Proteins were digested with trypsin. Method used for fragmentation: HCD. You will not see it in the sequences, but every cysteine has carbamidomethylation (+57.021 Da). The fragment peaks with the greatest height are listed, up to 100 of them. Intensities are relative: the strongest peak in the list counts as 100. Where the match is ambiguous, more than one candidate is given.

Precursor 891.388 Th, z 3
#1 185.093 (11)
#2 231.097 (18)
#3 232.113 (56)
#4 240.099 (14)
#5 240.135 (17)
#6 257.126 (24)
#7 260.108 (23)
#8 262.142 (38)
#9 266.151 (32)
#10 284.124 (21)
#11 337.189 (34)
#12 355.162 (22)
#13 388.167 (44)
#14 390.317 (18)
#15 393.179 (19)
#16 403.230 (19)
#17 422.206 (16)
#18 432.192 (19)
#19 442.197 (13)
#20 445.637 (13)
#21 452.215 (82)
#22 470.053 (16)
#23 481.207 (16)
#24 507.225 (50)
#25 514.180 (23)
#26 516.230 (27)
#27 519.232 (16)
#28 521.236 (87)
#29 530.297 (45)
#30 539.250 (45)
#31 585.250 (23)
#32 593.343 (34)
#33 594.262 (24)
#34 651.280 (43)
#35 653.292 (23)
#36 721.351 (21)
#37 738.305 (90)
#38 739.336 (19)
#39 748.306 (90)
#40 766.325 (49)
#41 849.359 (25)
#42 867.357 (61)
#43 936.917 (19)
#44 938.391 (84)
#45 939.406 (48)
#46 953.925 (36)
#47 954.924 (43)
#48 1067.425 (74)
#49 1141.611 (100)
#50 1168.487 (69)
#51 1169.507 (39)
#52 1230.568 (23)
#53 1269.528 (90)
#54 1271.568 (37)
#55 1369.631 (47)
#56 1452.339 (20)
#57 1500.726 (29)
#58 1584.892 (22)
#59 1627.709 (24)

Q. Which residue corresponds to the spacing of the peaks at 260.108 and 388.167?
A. A difference of 128.059 is observed; it matches glutamine (Q), residue mass 128.059.

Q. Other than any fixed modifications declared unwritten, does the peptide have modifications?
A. No, none.

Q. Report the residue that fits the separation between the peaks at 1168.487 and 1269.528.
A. Observed 101.041, residue mass 101.048, matched to threonine (T).

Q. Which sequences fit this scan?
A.
1. CVQQSYPPAADSVTTEAESGSNMDK	99%

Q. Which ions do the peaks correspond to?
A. 231.097 (internal-TE) | 232.113 (a2) | 240.135 (internal-PAA) | 257.126 (internal-QQ) | 260.108 (b2) | 262.142 (y2) | 266.151 (internal-PPA) | 337.189 (internal-PPAA) | 355.162 (internal-PAAD) | 388.167 (b3) | 393.179 (y3) | 442.197 (internal-PAADS) | 452.215 (internal-PPAAD) | 507.225 (y4) | 516.230 (b4) | 539.250 (internal-PPAADS) | 585.250 (b5-H2O) | 594.262 (y5) | 651.280 (y6) | 738.305 (y7) | 748.306 (b6-H2O) | 766.325 (b6) | 849.359 (y8-H2O) | 867.357 (y8) | 938.391 (y9) | 953.925 (y19^2) | 1067.425 (y10) | 1168.487 (y11) | 1269.528 (y12)

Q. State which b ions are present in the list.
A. b2, b3, b4 and b6.